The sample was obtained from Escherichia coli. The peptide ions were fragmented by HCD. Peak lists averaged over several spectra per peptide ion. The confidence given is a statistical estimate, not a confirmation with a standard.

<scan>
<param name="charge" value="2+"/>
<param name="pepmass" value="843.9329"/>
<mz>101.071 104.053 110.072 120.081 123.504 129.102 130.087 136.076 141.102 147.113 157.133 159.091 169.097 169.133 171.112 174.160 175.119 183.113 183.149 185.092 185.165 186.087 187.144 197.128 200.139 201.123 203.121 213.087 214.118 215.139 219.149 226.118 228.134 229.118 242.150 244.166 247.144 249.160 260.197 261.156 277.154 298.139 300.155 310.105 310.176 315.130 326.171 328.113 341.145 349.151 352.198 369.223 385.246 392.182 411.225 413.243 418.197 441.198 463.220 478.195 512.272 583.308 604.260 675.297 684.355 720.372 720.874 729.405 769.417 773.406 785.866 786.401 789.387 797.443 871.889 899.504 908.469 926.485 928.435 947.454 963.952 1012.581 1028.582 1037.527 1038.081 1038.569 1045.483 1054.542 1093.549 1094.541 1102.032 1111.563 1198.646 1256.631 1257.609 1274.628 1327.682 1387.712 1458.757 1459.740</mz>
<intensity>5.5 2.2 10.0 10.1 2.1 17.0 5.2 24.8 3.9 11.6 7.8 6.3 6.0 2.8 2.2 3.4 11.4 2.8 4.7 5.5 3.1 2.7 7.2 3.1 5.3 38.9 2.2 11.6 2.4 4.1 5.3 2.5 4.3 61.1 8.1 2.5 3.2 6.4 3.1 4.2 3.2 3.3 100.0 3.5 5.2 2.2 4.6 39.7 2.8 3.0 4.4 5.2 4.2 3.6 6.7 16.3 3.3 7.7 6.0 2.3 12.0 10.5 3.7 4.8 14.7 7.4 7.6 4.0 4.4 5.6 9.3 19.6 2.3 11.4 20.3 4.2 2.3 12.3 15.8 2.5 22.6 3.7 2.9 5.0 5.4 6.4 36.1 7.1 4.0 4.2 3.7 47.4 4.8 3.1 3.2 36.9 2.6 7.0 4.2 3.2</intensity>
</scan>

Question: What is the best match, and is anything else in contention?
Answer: DIALYGQELTATTYK
How sure: secure

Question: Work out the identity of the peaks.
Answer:
immonium Q 101.071
y1-H2O 129.102
y1-NH3 130.087
immonium Y 136.076
y1 147.113
internal GQ 186.087
internal LT-CO 187.144
internal LT-H2O 197.128
a2 201.123
internal LT 215.139
b2 229.118
internal LY-CO 249.160
internal LY 277.154
b3 300.155
y2 310.176
internal GQE 315.130
internal YGQ 349.151
a4 385.246
y3 411.225
b4 413.243
internal YGQE 478.195
y4 512.272
y5 583.308
y6 684.355
y13-H2O^2 720.874
y7 797.443
y8-H2O 908.469
y8 926.485
y9 1054.542
y10-H2O 1093.549
y10-NH3 1094.541
y10 1111.563
y11-NH3 1257.609
y11 1274.628
y12 1387.712
y13 1458.757
y13 13C 1459.740

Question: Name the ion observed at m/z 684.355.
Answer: That's y6 at m/z 684.355, in other words the last 6 residues (TATTYK), charge 1+.

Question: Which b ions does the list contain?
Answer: b2, b3 and b4.

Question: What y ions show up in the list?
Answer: y1, y2, y3, y4, y5, y6, y7, y8, y9, y10, y11, y12 and y13.

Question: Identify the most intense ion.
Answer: Identity of m/z 300.155: b3 - the first 3 residues (DIA), charge 1+.